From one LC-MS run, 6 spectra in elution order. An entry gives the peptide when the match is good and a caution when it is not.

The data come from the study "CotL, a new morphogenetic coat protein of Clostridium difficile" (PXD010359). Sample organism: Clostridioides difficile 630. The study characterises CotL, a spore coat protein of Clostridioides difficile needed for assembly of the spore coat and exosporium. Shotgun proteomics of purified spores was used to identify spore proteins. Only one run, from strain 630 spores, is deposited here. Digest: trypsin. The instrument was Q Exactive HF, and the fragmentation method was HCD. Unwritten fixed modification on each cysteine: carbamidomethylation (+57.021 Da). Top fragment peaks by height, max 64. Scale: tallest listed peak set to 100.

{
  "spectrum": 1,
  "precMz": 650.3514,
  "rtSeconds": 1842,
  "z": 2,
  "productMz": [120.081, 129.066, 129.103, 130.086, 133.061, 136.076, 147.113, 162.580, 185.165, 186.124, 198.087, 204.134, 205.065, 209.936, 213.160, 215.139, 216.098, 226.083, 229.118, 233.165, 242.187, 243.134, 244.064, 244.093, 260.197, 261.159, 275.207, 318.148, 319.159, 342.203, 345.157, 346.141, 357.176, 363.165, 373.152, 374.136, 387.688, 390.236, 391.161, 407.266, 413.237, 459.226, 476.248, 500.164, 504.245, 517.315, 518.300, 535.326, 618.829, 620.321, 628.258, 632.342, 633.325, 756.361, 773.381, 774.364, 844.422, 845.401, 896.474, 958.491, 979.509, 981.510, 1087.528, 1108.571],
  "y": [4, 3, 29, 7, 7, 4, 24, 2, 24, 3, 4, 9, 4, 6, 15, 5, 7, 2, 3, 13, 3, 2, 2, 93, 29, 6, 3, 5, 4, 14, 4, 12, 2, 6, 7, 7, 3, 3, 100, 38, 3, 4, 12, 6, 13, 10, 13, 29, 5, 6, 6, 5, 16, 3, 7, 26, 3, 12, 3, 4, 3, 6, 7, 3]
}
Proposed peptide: LVEIAPGDN(+0.98)DKK
Est. probability: 85%
Interpreted peaks: {"y1-H2O": 129.103, "y7": 774.364, "y1": 147.113, "a2": 185.165, "b2": 213.160, "b3": 342.203, "y8": 845.401, "y1-NH3": 130.086, "y10": 1087.528, "internal PGDN(+0.98)D": 500.164, "internal PGDN(+0.98)DK": 628.258, "y9": 958.491, "y3": 390.236, "internal VEIA": 413.237, "y2": 275.207, "y7^2": 387.688, "y7-H2O": 756.361}

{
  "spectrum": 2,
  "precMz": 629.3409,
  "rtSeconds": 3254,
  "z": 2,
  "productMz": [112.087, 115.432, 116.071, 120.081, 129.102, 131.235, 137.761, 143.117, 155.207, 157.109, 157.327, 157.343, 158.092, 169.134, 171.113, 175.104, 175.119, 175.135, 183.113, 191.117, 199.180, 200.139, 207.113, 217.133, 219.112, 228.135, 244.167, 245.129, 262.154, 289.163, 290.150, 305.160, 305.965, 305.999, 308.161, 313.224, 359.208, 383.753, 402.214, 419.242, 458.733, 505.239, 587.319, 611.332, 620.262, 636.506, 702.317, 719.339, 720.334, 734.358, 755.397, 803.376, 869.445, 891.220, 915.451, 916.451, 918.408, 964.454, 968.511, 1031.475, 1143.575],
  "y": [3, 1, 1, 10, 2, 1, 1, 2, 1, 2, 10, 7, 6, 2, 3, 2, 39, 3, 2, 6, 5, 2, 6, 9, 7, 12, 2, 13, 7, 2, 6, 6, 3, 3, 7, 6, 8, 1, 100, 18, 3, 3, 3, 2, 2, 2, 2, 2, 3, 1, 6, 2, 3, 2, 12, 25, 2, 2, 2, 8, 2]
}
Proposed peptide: IGGLPVVDSENR with an M+2 precursor
Est. probability: 99%
Interpreted peaks: {"y1": 175.119, "y8 13C": 916.451, "b3": 228.135, "y8": 915.451, "y1-NH3": 158.092, "b2": 171.113, "imm(R-NH3)": 112.087, "y4": 505.239, "y5": 620.262, "a2": 143.117, "a3": 200.139, "y2": 289.163, "y6": 719.339, "y6-NH3": 702.317, "y1-H2O": 157.109}

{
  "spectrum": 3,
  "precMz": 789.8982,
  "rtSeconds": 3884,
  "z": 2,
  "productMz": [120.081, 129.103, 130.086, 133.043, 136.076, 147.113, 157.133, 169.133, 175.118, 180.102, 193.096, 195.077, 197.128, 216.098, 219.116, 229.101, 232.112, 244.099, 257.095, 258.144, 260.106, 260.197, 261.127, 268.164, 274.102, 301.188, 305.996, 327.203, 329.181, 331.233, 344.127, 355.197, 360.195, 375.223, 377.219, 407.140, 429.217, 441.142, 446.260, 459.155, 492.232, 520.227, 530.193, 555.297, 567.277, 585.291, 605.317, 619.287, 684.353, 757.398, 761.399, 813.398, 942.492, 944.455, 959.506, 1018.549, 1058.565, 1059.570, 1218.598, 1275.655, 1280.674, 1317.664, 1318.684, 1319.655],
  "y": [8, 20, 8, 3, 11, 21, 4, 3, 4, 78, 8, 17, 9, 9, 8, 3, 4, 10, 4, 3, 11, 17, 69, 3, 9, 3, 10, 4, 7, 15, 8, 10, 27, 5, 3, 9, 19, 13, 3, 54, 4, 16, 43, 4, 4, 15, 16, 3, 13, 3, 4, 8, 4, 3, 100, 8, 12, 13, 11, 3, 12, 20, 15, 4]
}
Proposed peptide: IM(+15.99)VCVPTGVTEVEK with an M+1 precursor
Est. probability: 99%
Interpreted peaks: {"y9": 959.506, "b2": 261.127, "b3": 360.195, "y1": 147.113, "y12": 1317.664, "y1-H2O": 129.103, "b4": 520.227, "y5": 605.317, "internal PTGVTE": 585.291, "y10 13C": 1059.570, "y10": 1058.565, "y11": 1218.598, "internal VPTG": 355.197, "internal M(+15.99)VC": 407.140, "b2-CH4SO": 197.128, "y1-NH3": 130.086, "y3": 375.223, "y7": 761.399, "a4": 492.232, "b5-CH4SO": 555.297, "y9-NH3": 942.492, "imm(C(cam))": 133.043, "y2-H2O": 258.144, "precursor-CH4SO^2": 757.398, "b5": 619.287}

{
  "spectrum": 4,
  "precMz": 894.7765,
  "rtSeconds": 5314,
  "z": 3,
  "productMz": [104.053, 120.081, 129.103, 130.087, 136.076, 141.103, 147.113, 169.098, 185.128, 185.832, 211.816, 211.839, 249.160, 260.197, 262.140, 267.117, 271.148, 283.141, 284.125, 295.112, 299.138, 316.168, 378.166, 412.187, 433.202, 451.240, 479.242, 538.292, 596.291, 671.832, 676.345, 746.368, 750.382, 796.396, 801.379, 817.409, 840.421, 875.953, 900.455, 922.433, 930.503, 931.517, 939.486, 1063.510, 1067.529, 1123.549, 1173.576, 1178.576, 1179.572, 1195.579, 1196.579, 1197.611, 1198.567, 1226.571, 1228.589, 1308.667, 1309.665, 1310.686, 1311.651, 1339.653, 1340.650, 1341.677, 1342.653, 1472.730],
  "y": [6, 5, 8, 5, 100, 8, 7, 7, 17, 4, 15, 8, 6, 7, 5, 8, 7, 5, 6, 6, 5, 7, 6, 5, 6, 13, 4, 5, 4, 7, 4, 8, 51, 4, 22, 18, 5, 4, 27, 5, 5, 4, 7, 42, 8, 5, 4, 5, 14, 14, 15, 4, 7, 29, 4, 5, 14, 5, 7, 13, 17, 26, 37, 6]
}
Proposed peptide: VDRTDVDVYYIPANELAAELGNDK with an M+2 precursor
Est. probability: 90%
Alternative assignments: VDRTDVDVYYIPAN(+0.98)ELAAELGNDK with an M+1 precursor (10%)
The 1 Da shift has two readings: isotope or deamidation.
Interpreted peaks (best match): {"imm(Y)": 136.076, "b9": 1063.510, "b10": 1226.571, "b8": 900.455, "y13": 1341.677, "b7": 801.379, "y8": 817.409, "b11 13C": 1340.650, "internal LA": 185.128, "b11": 1339.653, "internal PA-CO": 141.103, "y1-H2O": 129.103, "y7": 746.368, "y1": 147.113, "internal PA": 169.098, "internal DVY": 378.166, "y4": 433.202, "internal PANE": 412.187, "y2": 262.140, "internal PAN": 283.141, "y1-NH3": 130.087, "y9": 930.503, "y11": 1173.576}

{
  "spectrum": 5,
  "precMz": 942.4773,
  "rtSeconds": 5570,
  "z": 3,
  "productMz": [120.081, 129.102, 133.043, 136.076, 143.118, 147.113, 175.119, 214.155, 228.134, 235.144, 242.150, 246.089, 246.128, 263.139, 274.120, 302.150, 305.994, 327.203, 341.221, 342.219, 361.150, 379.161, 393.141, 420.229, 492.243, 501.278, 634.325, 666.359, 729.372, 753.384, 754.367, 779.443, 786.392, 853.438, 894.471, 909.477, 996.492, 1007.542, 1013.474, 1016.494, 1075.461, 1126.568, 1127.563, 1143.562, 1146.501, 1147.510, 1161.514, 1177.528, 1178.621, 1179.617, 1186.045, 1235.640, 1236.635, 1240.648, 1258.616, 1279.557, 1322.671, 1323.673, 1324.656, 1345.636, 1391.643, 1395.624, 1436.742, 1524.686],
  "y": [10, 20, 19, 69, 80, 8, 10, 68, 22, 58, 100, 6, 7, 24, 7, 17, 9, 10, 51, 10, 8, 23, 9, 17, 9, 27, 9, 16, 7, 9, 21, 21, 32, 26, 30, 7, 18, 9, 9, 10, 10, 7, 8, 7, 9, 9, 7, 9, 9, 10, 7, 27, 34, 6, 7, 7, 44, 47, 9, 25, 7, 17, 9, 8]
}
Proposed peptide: YVPAKDENVVCIISGGN(+0.98)IDINTLYR with an M+1 precursor
Est. probability: 50%
Alternative assignments: YVPAKDEN(+0.98)VVCIISGGNIDINTLYR with an M+1 precursor (25%); YVPAKDENVVCIISGGNIDINTLYR with an M+2 precursor (15%)
The 1 Da shift has two readings: isotope or deamidation.
Interpreted peaks (best match): {"imm(Y)": 136.076, "a2": 235.144, "y12": 1323.673, "y24-NH3^2": 1322.671, "y11": 1236.635, "b14-NH3^2": 786.392, "y7": 894.471, "b2": 263.139, "y6": 779.443, "imm(C(cam))": 133.043, "y5": 666.359, "b9": 1016.494, "y10": 1179.617, "y1": 175.119, "y13": 1436.742, "internal NTLY": 492.243, "y8": 1007.542}

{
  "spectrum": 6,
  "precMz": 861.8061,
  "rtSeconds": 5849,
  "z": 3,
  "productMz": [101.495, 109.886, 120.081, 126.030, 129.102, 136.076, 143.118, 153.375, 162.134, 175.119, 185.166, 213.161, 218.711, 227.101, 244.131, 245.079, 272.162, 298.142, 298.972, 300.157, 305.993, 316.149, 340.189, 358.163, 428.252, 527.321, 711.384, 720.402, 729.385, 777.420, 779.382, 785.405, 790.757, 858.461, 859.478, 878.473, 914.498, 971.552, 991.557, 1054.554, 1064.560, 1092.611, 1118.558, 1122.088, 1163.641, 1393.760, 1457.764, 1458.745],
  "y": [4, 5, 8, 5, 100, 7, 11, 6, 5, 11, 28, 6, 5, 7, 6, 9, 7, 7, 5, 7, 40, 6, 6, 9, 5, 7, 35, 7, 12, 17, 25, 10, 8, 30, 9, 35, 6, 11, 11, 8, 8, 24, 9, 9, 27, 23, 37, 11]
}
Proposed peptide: VIKDAIDEIKPEIM(+15.99)LFGATHIGR with an M+1 precursor
Est. probability: 90%
Interpreted peaks: {"y13": 1457.764, "y8": 858.461, "a2": 185.166, "y13-CH4SO": 1393.760, "y13^2": 729.385, "y1": 175.119, "y9": 971.552, "internal IDE": 358.163, "imm(F)": 120.081, "y21^3": 790.757, "b5": 527.321, "internal DAI": 300.157, "y16^2": 914.498, "b2": 213.161, "internal PEI": 340.189, "internal IKDA": 428.252}